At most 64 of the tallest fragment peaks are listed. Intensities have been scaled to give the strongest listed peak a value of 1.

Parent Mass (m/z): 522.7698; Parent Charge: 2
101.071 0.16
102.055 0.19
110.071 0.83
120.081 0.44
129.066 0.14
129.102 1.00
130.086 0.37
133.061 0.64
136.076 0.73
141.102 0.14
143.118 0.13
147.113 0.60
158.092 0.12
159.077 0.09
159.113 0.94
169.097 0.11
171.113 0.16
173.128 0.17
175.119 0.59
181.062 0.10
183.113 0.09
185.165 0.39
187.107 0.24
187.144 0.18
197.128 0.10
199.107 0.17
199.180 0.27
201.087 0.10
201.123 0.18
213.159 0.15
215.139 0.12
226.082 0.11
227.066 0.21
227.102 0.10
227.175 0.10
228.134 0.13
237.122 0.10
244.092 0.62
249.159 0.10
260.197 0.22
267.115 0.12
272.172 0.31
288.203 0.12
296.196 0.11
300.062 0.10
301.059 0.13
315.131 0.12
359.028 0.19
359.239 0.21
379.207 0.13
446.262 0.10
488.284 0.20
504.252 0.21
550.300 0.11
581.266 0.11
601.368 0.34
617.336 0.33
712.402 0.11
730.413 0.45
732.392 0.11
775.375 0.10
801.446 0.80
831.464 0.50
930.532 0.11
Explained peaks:
y1	175.119
y2	288.203
y3	359.239
y4	488.284
y5	601.368
y6	730.413
y7	801.446
b2	244.092
b3	315.131
y1-NH3	158.092
y6-H2O	712.402
b2-H2O	226.082
b2-NH3	227.066
imm. Q	101.071
imm. E	102.055
Top hit: DQAELEALR (99%)
Mods: none
Monoisotopic mass: 1043.5247 Da
Protein: Protein lava lamp (lva, Q8MSS1)
Observed mass: 1043.525 Da
Stretches of unproven order: D1-Q2

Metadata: Sample organism: Drosophila melanogaster. Cleaved with trypsin. Instrument used: Q Exactive. Fragmentation used: HCD.